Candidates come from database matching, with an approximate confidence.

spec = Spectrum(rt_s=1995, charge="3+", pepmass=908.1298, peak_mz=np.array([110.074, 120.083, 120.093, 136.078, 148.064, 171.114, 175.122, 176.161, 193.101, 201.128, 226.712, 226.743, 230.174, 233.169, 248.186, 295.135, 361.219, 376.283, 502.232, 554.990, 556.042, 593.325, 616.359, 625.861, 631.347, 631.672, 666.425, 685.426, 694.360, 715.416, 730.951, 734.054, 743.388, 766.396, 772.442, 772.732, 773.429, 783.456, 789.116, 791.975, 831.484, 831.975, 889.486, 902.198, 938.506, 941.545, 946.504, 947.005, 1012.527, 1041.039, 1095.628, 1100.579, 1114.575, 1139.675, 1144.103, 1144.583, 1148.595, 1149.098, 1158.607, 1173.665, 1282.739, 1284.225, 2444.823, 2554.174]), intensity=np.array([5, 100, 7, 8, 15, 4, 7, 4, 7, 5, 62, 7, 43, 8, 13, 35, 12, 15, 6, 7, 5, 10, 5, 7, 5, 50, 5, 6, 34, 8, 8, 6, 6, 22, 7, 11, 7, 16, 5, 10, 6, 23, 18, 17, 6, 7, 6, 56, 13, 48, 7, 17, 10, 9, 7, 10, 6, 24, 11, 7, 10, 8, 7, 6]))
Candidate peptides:
* (+229.16)-K(+229.16)EEK(+229.16)EESDDDMGFSLFE (confidence 99%)
Modified residues: a TMT 6/10/11-plex tag on the N-terminus, a TMT 6/10/11-plex tag on K1 and a TMT 6/10/11-plex tag on K4
Monoisotopic mass: 2721.3300 Da
Mass error: +13.8 ppm
Matched peaks:
| m/z | ion |
|---|---|
| 120.083 | F immonium |
| 148.064 | y1 |
| 230.174 | whole tag |
| 295.135 | y2 |
| 616.359 | int(EEK(+229.16)) |
| 666.425 | b5++ |
| 730.951 | b6++ |
| 831.975 | b8++ |
| 889.486 | b9++ |
| 938.506 | b10-NH3++ |
| 947.005 | b10++ |
| 1012.527 | b11++ |
| 1041.039 | b12++ |
| 1114.575 | b13++ |
| 1149.098 | b14-H2O++ |

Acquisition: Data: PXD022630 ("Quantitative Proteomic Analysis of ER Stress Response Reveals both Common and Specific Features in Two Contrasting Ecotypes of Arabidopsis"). The sample analysed here came from Arabidopsis thaliana. Protease: trypsin. Instrument and fragmentation method: Q Exactive, HCD.